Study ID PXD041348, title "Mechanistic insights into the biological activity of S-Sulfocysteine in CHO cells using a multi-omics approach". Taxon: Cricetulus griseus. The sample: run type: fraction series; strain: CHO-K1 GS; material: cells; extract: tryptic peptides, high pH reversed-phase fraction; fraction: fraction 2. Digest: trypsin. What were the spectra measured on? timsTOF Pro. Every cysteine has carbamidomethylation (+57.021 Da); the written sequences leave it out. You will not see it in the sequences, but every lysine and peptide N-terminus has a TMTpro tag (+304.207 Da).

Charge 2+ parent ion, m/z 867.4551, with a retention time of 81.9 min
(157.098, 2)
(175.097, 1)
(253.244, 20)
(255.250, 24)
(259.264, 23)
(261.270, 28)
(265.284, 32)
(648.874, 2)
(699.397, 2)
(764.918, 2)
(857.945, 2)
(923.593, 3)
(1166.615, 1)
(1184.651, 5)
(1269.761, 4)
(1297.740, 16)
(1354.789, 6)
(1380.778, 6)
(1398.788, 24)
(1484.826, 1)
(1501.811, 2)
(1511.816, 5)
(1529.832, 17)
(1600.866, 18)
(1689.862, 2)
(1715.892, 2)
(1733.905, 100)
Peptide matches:
  KADCTITMAD, probability 0.99
PTMs: only the fixed ones
Chemical formula: C60[13C]14H126N14[15N]4O24S2
Theoretical neutral mass: 1732.8985 Da
Error: -1.6 ppm
Backbone bonds with an ion: 5 of 9
Protein: Sterol carrier protein 2 (Scp2, G3GW11)
Organism: Cricetulus griseus
Residues the ladder does not order: K1-T5
Fragment annotation:
  1733.905 parent+
  1398.788 b7+
  1600.866 b9+
  1529.832 b8+
  1297.740 b6+
  1380.778 b7-H2O+
  1511.816 b8-H2O+
  1184.651 b5+